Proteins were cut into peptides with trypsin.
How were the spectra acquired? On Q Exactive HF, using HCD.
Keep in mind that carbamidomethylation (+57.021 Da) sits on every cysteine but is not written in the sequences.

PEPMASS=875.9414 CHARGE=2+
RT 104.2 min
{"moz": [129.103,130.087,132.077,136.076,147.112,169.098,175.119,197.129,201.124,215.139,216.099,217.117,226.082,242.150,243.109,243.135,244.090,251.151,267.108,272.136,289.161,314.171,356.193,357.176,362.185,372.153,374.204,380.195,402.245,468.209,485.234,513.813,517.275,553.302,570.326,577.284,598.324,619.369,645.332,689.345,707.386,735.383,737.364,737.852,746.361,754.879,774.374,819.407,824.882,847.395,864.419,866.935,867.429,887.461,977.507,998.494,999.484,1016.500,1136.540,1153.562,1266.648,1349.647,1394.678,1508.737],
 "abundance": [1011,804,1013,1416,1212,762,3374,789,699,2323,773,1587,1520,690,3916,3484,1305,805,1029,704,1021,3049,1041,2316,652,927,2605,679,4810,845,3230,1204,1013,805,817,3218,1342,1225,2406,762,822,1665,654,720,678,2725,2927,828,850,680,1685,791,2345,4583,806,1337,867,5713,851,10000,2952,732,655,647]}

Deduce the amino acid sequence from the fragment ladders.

For the precursor at m/z 875.9414 in charge state 2+, the neutral mass is 1749.868 Da.

y series (read from the C-terminus; start 19.018, water plus a proton):
y1 175.119: +156.101 = R
y2 289.161: +114.042 = N
y3 402.245: +113.084 = L/I
y4 517.275: +115.030 = D
y5 645.332: +128.057 = Q
y6 774.374: +129.042 = E
y7 887.461: +113.087 = L/I
y8 1016.500: +129.039 = E
y9 1153.562: +137.062 = H
y10 1266.648: +113.086 = L/I
y12 1508.737: +242.089 = a mass that would fit N + Q
Delta mass, final y ion to intact peptide (MH+): 242.14 = a mass that would fit E + L/I, or K + N

In the b series, reading runs from the N-terminus and begins at a proton (1.007):
b2 243.135: +242.128 = a mass that would fit E + L/I, or K + N
b3 357.176: +114.041 = N
b4 485.234: +128.058 = Q
b5 598.324: +113.090 = L/I
b6 735.383: +137.059 = H
b7 864.419: +129.036 = E
b8 977.507: +113.088 = L/I
b(n) 1349.647: +372.140 = maybe W + W
From the last b ion to the whole peptide (MH+, less water): 383.22 = an unread stretch

These singly charged ions give only part of the sequence: <242.128>NQLHELEQDLNR. Read L as L or I.

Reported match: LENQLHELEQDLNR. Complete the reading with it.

242.128: LE, 242.127 by calculation
Calculated mass 1749.865 Da; observed 1749.868 Da.

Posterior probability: 99%
Annotated peaks: {"y1": 175.119, "a2": 215.139, "int(QL)": 242.150, "int(NQ)": 243.109, "b2": 243.135, "int(LH)": 251.151, "int(HE)": 267.108, "y2-NH3": 272.136, "y2": 289.161, "int(NQL)": 356.193, "b3": 357.176, "int(LHE-H2O)": 362.185, "int(ENQ)": 372.153, "int(LHE)": 380.195, "y3": 402.245, "b4-NH3": 468.209, "b4": 485.234, "y4": 517.275, "a5": 570.326, "y9++": 577.284, "b5": 598.324, "y5": 645.332, "y11-NH3++": 689.345, "a6": 707.386, "b6": 735.383, "y12-NH3++": 746.361, "y12++": 754.879, "y6": 774.374, "y13++": 819.407, "b7-NH3": 847.395, "b7": 864.419, "prec-H2O++": 866.935, "prec-NH3++": 867.429, "y7": 887.461, "b8": 977.507, "y8-H2O": 998.494, "y8-NH3": 999.484, "y8": 1016.500, "y9-NH3": 1136.540, "y9": 1153.562, "y10": 1266.648, "b11": 1349.647, "y11": 1394.678, "y12": 1508.737}